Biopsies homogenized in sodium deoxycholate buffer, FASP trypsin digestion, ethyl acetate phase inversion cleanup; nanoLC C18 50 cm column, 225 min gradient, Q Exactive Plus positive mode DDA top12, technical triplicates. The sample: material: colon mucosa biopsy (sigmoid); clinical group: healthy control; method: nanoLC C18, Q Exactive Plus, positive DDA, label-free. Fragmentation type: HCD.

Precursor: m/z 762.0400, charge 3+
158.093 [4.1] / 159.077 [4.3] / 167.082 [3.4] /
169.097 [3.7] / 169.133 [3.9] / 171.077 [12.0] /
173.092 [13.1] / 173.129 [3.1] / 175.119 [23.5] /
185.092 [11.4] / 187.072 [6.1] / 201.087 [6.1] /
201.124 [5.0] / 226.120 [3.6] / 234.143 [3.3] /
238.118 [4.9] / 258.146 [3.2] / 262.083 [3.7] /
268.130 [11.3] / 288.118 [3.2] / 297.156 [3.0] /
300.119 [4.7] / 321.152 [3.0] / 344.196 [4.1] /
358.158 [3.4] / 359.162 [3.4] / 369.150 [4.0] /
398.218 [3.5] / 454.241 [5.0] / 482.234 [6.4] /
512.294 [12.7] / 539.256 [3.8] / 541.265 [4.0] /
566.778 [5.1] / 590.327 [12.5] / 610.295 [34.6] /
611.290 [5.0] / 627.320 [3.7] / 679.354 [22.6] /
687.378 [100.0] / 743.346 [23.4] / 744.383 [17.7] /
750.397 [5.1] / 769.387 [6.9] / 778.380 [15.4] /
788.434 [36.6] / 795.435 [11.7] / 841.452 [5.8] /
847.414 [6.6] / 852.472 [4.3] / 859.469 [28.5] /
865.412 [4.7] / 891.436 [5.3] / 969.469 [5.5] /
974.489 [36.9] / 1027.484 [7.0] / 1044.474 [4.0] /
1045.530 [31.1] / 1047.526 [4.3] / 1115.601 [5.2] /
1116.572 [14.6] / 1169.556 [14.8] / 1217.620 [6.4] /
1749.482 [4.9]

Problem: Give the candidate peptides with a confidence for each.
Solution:
#1 GSSHLGAPASTTTAADATPSGSLAR [0.99]

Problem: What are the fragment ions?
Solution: y1+ = 175.119 | y6+ = 590.327 | y7+ = 687.378 | y7++ = 344.196 | y8+ = 788.434 | y9+ = 859.469 | y10+ = 974.489 | y11+ = 1045.530 | y12+ = 1116.572 | y13+ = 1217.620 | b4+ = 369.150 | b5+ = 482.234 | b6+ = 539.256 | b7+ = 610.295 | b9+ = 778.380 | b10+ = 865.412 | b20++ = 891.436 | y1-NH3+ = 158.093 | y9-H2O+ = 841.452 | b10-H2O+ = 847.414 | b14-H2O++ = 611.290 | a5+ = 454.241 | AS internal = 159.077 | PS-H2O internal = 167.082 | AP internal = 169.097 | TA internal = 173.092 | SL-CO internal = 173.129 | PS internal = 185.092 | AD internal = 187.072 | SL internal = 201.124 | GAP internal = 226.120 | GSL internal = 258.146 | DAT internal = 288.118 | GAPA internal = 297.156

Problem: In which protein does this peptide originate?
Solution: Coronin-1B (CORO1B, Q9BR76), residues 422 to 446.

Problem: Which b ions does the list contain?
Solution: b4, b5, b6, b7, b9, b10 and b20.

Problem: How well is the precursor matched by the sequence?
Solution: The calculated m/z is 762.0436, so the error is -4.8 ppm.